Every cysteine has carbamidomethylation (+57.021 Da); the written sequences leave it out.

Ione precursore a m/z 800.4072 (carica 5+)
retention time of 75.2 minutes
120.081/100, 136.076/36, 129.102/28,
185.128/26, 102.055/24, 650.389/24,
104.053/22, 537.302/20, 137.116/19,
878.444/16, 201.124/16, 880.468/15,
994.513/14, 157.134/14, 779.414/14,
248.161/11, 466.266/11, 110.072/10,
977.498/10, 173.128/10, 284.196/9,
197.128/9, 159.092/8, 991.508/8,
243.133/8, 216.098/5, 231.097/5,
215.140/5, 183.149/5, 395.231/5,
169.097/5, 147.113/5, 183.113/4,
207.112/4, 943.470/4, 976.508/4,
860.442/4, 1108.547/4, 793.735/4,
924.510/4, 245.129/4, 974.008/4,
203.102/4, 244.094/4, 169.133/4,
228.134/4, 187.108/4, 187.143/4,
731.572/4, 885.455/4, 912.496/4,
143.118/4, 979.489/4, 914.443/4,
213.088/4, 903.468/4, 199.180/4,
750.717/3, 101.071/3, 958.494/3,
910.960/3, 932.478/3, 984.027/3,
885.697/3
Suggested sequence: IAVFQKYAGKDGYN[Deamidated]YTLSKTEFLSFMNTELAAFTK
Match probability: 0.40
Close rivals: IAVFQKYAGKDGYNYTLSKTEFLSFMNTELAAFTK isolated at M+1, 0.25; IAVFQ[Deamidated]KYAGKDGYNYTLSKTEFLSFMNTELAAFTK, 0.20
Protein: Protein S100-A11 (S100A11, P31949)
Protein positions: 18-52
Species: Homo sapiens
Peak assignments, taking the likeliest candidate: 120.081 -> immonium F, 136.076 -> immonium Y, 129.102 -> y1-H2O, 185.128 -> b2, 102.055 -> immonium E, 650.389 -> y6, 104.053 -> immonium M, 537.302 -> y5, 201.124 -> internal LS, 880.468 -> y8, 994.513 -> y9, 157.134 -> a2, 248.161 -> y2, 466.266 -> y4, 977.498 -> y9-NH3, 173.128 -> internal LS-CO, 284.196 -> b3, 197.128 -> internal TL-H2O, 243.133 -> internal EL, 216.098 -> internal NT, 231.097 -> internal TE, 215.140 -> internal TL, 395.231 -> y3, 147.113 -> y1, 183.113 -> internal LS-H2O, 976.508 -> y9-H2O, 1108.547 -> y10-NH3, 793.735 -> b21+++, 203.102 -> internal TE-CO, 187.143 -> internal TL-CO, 213.088 -> internal TE-H2O, 750.717 -> b20+++, 101.071 -> immonium Q, 958.494 -> b25+++, 910.960 -> b16++

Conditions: Sample species: Homo sapiens. SILAC-labelled cell lysates mixed, limited proteolysis with proteinase K followed by trypsin (double digestion) or trypsin only (single digestion); bottom-up LC-MS/MS on a Q Exactive, three technical injections per biological replicate. The method of fragmentation was HCD.